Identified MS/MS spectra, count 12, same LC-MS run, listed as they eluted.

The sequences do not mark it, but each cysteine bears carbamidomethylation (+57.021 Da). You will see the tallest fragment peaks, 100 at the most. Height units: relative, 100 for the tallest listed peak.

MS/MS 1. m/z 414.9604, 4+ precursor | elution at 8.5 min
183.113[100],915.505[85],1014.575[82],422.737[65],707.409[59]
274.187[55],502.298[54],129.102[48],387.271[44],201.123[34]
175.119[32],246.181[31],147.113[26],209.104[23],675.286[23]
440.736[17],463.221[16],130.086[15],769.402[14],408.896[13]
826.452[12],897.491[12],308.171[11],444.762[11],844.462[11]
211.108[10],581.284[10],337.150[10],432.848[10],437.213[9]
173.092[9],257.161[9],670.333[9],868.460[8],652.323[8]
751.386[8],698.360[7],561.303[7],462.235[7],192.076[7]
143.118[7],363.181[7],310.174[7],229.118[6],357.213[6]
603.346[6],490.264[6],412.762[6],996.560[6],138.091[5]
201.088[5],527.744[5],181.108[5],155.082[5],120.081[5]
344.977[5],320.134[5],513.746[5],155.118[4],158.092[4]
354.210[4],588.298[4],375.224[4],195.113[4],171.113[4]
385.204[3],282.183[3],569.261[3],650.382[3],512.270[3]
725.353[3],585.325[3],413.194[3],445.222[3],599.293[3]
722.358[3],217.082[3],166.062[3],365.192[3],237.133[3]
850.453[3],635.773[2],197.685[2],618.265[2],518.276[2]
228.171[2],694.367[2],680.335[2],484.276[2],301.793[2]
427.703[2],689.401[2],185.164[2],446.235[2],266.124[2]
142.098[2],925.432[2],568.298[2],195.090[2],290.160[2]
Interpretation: AEHVKGTSDETDIVR
Conf.: high
Runners-up: none
Ion assignments:
- 158.092: y1-NH3
- 173.092: a2
- 175.119: y1
- 201.088: b2
- 257.161: y2-NH3
- 274.187: y2
- 320.134: b3-H2O
- 387.271: y3
- 437.213: b4
- 463.221: b9++
- 502.298: y4
- 527.744: b10++
- 569.261: b11-H2O++
- 603.346: y5
- 925.432: b9

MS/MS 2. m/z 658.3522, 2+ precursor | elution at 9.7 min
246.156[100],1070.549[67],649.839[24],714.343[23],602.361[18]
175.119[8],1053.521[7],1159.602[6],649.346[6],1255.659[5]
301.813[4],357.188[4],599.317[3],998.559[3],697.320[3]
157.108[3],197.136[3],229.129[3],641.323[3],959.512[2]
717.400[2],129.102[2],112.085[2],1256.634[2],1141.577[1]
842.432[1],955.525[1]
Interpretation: RAELEDKIDAR
Conf.: high
Runners-up: none
Ion assignments:
- 112.085: imm. R-NH3
- 157.108: y1-H2O
- 175.119: y1
- 229.129: y2-NH3
- 246.156: y2
- 357.188: b3
- 599.317: b5
- 602.361: y5
- 649.346: parent-H2O++
- 649.839: parent-NH3++
- 697.320: b6-NH3
- 714.343: b6
- 717.400: y6
- 842.432: b7
- 955.525: b8
- 959.512: y8
- 1053.521: b9-NH3
- 1070.549: b9
- 1141.577: b10
- 1159.602: y10

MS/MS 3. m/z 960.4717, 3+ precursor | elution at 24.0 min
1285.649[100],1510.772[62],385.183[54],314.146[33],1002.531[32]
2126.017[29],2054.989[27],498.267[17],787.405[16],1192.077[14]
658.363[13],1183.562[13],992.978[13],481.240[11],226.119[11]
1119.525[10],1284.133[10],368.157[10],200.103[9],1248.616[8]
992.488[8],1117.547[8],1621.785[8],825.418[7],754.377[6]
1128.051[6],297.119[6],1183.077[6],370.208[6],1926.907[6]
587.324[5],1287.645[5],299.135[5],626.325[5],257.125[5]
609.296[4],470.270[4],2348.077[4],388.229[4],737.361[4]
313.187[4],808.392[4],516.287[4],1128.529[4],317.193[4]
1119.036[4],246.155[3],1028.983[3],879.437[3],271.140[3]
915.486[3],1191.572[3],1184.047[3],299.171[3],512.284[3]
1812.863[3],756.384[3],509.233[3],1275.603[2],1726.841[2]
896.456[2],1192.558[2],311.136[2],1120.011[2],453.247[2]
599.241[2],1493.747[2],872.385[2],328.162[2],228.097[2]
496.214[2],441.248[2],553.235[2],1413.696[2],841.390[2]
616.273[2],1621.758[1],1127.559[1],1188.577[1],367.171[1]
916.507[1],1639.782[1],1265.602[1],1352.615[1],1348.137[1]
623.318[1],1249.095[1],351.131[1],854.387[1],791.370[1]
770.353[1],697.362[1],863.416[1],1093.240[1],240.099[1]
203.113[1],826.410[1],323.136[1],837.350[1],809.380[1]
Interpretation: NAQAIQQAAGNSSQPQPADSKEAAQAAAR
Conf.: high
Runners-up: none
Ion assignments:
- 200.103: internal AQ
- 226.119: internal QP
- 246.155: y2
- 257.125: internal QQ
- 271.140: internal AQA
- 297.119: b3-NH3
- 313.187: internal QAI
- 314.146: b3
- 317.193: y3
- 328.162: internal QQA
- 367.171: b4-H2O
- 368.157: b4-NH3
- 370.208: internal IQQ
- 385.183: b4
- 388.229: y4
- 441.248: internal QAIQ
- 470.270: a5
- 481.240: b5-NH3
- 498.267: b5
- 509.233: internal PQPAD
- 516.287: y5
- 587.324: y6
- 609.296: b6-NH3
- 626.325: b6
- 658.363: y7
- 737.361: b7-NH3
- 754.377: b7
- 787.405: y8
- 808.392: b8-NH3
- 825.418: b8
- 863.416: y17++
- 879.437: b9-NH3
- 896.456: b9
- 915.486: y9
- 992.488: y20++
- 1002.531: y10
- 1117.547: y11
- 1119.036: y23-NH3++
- 1191.572: y24++
- 1285.649: y13
- 1352.615: b14-NH3
- 1413.696: y14
- 1493.747: y15-NH3
- 1510.772: y15
- 1621.785: y16-NH3
- 1812.863: y18
- 1926.907: y19
- 2054.989: y21
- 2126.017: y22

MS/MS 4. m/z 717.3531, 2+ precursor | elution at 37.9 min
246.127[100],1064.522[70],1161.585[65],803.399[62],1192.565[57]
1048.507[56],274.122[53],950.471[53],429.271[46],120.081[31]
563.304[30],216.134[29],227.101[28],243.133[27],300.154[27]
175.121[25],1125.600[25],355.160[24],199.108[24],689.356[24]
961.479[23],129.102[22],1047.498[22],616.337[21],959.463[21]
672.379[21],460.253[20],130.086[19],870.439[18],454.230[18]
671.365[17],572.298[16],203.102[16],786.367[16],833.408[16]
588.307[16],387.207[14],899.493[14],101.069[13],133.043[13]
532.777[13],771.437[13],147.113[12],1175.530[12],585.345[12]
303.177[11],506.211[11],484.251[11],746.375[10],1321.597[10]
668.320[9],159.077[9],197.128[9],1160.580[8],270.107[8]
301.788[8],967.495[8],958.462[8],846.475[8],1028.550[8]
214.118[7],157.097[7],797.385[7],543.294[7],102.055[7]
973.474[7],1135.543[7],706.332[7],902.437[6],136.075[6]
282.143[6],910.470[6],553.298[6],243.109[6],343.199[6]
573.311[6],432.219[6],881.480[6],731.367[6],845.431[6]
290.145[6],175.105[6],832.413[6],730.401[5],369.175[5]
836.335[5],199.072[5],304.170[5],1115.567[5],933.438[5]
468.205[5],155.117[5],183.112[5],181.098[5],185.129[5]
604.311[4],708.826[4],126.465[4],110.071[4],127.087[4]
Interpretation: CILSQTDAIEQR
Conf.: fairly high
Runners-up: none
Ion assignments:
- 101.069: imm. Q
- 102.055: imm. E
- 133.043: a1
- 175.121: y1
- 246.127: a2
- 274.122: b2
- 303.177: y2
- 387.207: b3
- 432.219: y3
- 616.337: y5
- 731.367: y6
- 832.413: y7
- 1047.498: y9
- 1160.580: y10

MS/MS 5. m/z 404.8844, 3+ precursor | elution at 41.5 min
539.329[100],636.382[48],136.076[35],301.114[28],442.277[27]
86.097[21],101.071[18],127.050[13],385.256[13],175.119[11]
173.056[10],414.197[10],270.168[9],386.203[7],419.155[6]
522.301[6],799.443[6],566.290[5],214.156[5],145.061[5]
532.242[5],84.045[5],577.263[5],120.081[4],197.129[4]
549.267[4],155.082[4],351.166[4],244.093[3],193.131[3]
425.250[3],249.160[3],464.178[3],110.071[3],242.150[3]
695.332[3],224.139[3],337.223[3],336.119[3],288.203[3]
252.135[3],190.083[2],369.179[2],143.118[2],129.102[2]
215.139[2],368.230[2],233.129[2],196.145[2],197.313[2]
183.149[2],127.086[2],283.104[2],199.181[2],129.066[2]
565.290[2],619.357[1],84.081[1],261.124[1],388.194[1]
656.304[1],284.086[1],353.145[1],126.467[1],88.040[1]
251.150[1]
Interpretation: GDQIYPPGPIR
Conf.: high
Runners-up: none
Ion assignments:
- 84.045: imm. Q-NH3
- 86.097: imm. L/I
- 88.040: imm. D
- 101.071: imm. Q
- 127.086: internal PG-CO
- 136.076: imm. Y
- 145.061: a2
- 155.082: internal PG
- 173.056: b2
- 175.119: y1
- 193.131: y3++
- 214.156: internal QI-CO
- 233.129: internal YP-CO
- 242.150: internal QI
- 244.093: internal DQ
- 252.135: internal PPG
- 261.124: internal YP
- 270.168: y5++
- 283.104: b3-H2O
- 284.086: b3-NH3
- 288.203: y2
- 301.114: b3
- 368.230: y3-NH3
- 385.256: y3
- 386.203: a4
- 414.197: b4
- 425.250: y4-NH3
- 442.277: y4
- 522.301: y5-NH3
- 539.329: y5
- 549.267: a5
- 577.263: b5
- 619.357: y6-NH3
- 636.382: y6
- 656.304: b6-H2O
- 799.443: y7

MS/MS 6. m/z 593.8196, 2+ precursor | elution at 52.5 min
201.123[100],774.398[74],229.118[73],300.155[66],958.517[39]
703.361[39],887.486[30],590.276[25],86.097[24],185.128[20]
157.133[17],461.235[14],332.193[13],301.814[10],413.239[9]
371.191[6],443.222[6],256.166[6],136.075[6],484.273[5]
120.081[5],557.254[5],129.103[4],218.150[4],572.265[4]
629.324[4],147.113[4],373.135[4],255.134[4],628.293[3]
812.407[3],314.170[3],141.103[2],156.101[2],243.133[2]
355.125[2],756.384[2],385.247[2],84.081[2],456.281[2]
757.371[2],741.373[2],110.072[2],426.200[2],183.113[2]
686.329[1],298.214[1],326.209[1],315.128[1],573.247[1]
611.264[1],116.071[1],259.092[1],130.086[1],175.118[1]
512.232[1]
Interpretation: DIALALEENAK
Conf.: high
Runners-up: none
Ion assignments:
- 84.081: imm. K-NH3
- 86.097: imm. L/I
- 129.103: y1-H2O
- 130.086: y1-NH3
- 147.113: y1
- 157.133: internal IA-CO
- 185.128: internal IA
- 201.123: a2
- 218.150: y2
- 229.118: b2
- 243.133: internal LE
- 256.166: internal ALA
- 259.092: internal EE
- 298.214: internal IAL
- 300.155: b3
- 314.170: internal ALE
- 315.128: internal ENA
- 332.193: y3
- 355.125: internal EEN-H2O
- 373.135: internal EEN
- 385.247: a4
- 413.239: b4
- 443.222: y4-H2O
- 456.281: a5
- 461.235: y4
- 484.273: b5
- 572.265: y5-H2O
- 573.247: y5-NH3
- 590.276: y5
- 686.329: y6-NH3
- 703.361: y6
- 756.384: y7-H2O
- 757.371: y7-NH3
- 774.398: y7
- 887.486: y8
- 958.517: y9

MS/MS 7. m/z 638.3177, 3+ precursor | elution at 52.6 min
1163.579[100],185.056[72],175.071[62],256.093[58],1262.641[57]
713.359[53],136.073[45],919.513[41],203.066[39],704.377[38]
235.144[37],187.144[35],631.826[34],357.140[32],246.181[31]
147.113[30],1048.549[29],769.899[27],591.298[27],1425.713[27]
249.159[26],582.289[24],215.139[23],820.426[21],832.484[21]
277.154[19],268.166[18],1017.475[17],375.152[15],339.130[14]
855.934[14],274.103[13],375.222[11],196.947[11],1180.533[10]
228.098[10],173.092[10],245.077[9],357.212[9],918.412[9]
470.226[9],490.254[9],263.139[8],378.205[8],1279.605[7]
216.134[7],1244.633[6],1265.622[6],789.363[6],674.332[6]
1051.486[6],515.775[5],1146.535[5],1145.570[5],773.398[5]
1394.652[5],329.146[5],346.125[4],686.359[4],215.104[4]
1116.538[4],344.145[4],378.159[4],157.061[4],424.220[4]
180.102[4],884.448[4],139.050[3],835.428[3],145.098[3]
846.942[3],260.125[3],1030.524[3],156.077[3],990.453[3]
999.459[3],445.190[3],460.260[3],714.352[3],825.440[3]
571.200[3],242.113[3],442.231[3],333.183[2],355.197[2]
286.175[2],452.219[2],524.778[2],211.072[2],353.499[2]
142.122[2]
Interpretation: DSATLYVDESKLTDEVK
Conf.: high
Runners-up: none
Ion assignments:
- 145.098: internal AT-CO
- 147.113: y1
- 173.092: internal AT
- 175.071: a2
- 185.056: b2-H2O
- 187.144: internal TL-CO
- 203.066: b2
- 215.104: internal VD
- 215.139: internal TL
- 216.134: internal SK
- 235.144: internal YV-CO
- 242.113: internal SAT-H2O
- 245.077: internal DE
- 246.181: y2
- 249.159: internal LY-CO
- 256.093: b3-H2O
- 260.125: internal SAT
- 263.139: internal YV
- 268.166: internal ATL-H2O
- 274.103: b3
- 277.154: internal LY
- 286.175: internal ATL
- 344.145: internal VDE
- 346.125: internal TDE
- 357.140: b4-H2O
- 357.212: y3-H2O
- 375.152: b4
- 375.222: y3
- 378.205: internal TLY
- 445.190: internal TDEV
- 460.260: y8++
- 470.226: b5-H2O
- 490.254: y4
- 515.775: y9-H2O++
- 524.778: y9++
- 582.289: y10++
- 591.298: y5
- 631.826: y11++
- 704.377: y6
- 713.359: y12++
- 769.899: y13++
- 820.426: y14++
- 832.484: y7
- 846.942: y15-H2O++
- 855.934: y15++
- 919.513: y8
- 1048.549: y9
- 1145.570: y10-H2O
- 1146.535: y10-NH3
- 1163.579: y10
- 1244.633: y11-H2O
- 1262.641: y11
- 1425.713: y12

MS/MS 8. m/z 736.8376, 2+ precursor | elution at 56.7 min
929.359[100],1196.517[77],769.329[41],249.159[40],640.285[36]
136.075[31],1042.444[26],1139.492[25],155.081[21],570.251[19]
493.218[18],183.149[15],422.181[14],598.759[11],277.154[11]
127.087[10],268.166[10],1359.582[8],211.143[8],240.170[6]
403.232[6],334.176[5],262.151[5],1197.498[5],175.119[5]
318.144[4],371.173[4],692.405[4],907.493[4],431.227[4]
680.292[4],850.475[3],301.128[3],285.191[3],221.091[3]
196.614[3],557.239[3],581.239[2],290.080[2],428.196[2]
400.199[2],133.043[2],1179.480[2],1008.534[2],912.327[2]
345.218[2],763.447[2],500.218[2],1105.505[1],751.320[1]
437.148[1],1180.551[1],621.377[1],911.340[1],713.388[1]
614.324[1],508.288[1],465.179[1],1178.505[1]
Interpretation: IYGPLCEFACSR
Conf.: high
Runners-up: none
Ion assignments:
- 127.087: internal GP-CO
- 133.043: imm. C(cam)
- 136.075: imm. Y
- 155.081: internal GP
- 175.119: y1
- 183.149: internal PL-CO
- 211.143: internal PL
- 221.091: internal YG
- 249.159: a2
- 262.151: y2
- 268.166: internal GPL
- 277.154: b2
- 290.080: internal CE
- 318.144: internal YGP
- 334.176: b3
- 371.173: internal PLC
- 403.232: a4
- 422.181: y3
- 428.196: internal GPLC
- 431.227: b4
- 437.148: internal CEF
- 465.179: y7++
- 493.218: y4
- 500.218: internal PLCE
- 570.251: y9++
- 598.759: y10++
- 640.285: y5
- 680.292: y11++
- 751.320: y6-H2O
- 769.329: y6
- 912.327: y7-NH3
- 929.359: y7
- 1042.444: y8
- 1139.492: y9
- 1178.505: y10-H2O
- 1179.480: y10-NH3
- 1196.517: y10
- 1359.582: y11

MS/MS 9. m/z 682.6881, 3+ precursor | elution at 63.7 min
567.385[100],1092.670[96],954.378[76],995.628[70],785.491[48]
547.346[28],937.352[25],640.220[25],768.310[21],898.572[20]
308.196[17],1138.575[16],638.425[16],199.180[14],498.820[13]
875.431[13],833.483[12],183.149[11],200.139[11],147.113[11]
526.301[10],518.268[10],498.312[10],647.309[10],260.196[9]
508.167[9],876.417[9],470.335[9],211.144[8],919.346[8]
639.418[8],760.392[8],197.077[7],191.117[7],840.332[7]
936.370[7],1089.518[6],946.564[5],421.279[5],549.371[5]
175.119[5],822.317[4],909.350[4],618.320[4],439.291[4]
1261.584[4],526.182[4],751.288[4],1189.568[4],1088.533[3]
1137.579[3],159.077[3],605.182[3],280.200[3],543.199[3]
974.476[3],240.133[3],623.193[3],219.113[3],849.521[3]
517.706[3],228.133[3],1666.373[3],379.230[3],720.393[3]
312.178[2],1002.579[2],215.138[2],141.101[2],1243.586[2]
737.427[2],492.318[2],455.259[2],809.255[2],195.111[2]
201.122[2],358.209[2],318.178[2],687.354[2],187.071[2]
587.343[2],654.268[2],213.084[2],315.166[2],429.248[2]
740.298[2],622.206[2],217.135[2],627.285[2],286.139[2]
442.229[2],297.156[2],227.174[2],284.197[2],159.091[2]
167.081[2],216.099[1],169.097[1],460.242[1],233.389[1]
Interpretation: NISSTLAVATGGVDLESANAR
Conf.: fairly high
Runners-up: none
Ion assignments:
- 175.119: y1
- 200.139: a2
- 228.133: b2
- 297.156: b3-H2O
- 315.166: b3
- 518.268: y5
- 647.309: y6
- 687.354: b7
- 760.392: y7
- 875.431: y8
- 974.476: y9
- 1088.533: y11
- 1189.568: y12
- 1243.586: y13-NH3

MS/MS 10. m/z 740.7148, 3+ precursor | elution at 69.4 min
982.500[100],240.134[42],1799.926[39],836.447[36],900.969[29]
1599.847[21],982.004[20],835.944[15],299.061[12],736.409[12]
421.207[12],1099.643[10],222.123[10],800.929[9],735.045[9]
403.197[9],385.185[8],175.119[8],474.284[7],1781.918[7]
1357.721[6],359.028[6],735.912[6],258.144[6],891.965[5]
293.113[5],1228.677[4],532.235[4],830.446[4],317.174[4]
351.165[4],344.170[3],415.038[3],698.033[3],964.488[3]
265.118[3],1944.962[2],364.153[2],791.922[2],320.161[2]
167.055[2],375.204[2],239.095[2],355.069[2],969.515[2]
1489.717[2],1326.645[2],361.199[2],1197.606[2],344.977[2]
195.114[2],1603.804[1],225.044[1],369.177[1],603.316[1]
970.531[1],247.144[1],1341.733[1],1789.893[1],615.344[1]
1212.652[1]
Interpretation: EKYEAELEEIRNLEIWR
Conf.: high
Runners-up: none
Ion assignments:
- 175.119: y1
- 240.134: b2-H2O
- 258.144: b2
- 265.118: internal YE-CO
- 293.113: internal YE
- 344.170: y2-NH3
- 361.199: y2
- 403.197: b3-H2O
- 421.207: b3
- 474.284: y3
- 532.235: b4-H2O
- 735.045: parent-NH3+++
- 735.912: y11++
- 791.922: y12-NH3++
- 830.446: y6
- 835.944: y13++
- 969.515: y7-NH3
- 982.004: y15++
- 1099.643: y8
- 1228.677: y9
- 1357.721: y10
- 1599.847: y12
- 1781.918: y14-H2O
- 1799.926: y14
- 1944.962: y15-H2O

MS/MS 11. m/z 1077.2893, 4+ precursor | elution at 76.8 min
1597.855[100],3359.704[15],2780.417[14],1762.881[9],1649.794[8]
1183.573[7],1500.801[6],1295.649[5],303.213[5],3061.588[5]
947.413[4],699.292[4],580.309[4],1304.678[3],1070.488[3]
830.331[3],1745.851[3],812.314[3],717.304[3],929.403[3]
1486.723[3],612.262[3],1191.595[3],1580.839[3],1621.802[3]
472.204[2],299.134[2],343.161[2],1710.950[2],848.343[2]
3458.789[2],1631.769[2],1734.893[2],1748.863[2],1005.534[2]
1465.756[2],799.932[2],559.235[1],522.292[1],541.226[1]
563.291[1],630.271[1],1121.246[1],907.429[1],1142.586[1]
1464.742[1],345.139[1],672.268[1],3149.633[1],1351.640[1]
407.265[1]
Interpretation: DVQESASMVPNSPAIPSHIQTENYIPPVLDASSQAITDKR
Conf.: fairly high
Runners-up: none
Ion assignments:
- 299.134: internal PNS
- 303.213: y2
- 343.161: b3
- 345.139: internal QES
- 407.265: internal IPPV
- 472.204: b4
- 522.292: internal PPVLD
- 541.226: b5-H2O
- 559.235: b5
- 563.291: internal PSHIQ
- 580.309: internal PNSPAI
- 612.262: b6-H2O
- 630.271: b6
- 699.292: b7-H2O
- 717.304: b7
- 830.331: b8-H2O
- 848.343: b8
- 929.403: b9-H2O
- 947.413: b9
- 1005.534: y9
- 1191.595: y11
- 1304.678: y12
- 1500.801: y14
- 1580.839: y15-NH3
- 1597.855: y15
- 1710.950: y16
- 2780.417: y25
- 3061.588: y28
- 3359.704: y31
- 3458.789: y32

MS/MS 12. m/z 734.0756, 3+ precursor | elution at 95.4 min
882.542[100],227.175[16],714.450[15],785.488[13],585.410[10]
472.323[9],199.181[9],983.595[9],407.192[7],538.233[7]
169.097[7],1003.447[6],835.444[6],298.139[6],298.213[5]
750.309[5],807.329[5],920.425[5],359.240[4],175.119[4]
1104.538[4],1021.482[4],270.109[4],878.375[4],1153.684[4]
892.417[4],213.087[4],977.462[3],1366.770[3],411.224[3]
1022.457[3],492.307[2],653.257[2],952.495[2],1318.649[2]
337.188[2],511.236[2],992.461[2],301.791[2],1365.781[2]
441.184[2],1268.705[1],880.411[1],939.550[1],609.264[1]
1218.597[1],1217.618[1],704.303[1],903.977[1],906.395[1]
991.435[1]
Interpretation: ILAPPPDMPDGLTPAEIIAIR
Conf.: high
Runners-up: none
Ion assignments:
- 169.097: internal AP
- 175.119: y1
- 199.181: a2
- 213.087: internal PD
- 227.175: b2
- 270.109: internal PDG
- 298.139: internal PAE
- 298.213: b3
- 359.240: y3
- 407.192: internal PPPD
- 411.224: internal PAEI
- 441.184: internal PPDM
- 472.323: y4
- 538.233: internal PPPDM
- 585.410: y5
- 653.257: internal PPDMPD
- 714.450: y6
- 785.488: y7
- 835.444: b8
- 882.542: y8
- 983.595: y9
- 1104.538: b11
- 1153.684: y11
- 1217.618: b12
- 1268.705: y12
- 1365.781: y13

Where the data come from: This one is from Sordaria macrospora. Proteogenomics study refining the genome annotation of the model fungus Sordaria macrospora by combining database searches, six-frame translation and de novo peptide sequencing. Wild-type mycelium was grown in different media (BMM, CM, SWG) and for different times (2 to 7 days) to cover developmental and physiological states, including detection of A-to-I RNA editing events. Conditions of this sample: strain: R19027 (wild type); genotype: wild type; genome: PRJNA391581; material: mycelium; time: 7 days; medium: BMM liquid medium; method: trypsin digestion, pH 8. Proteins were subjected to digestion with trypsin.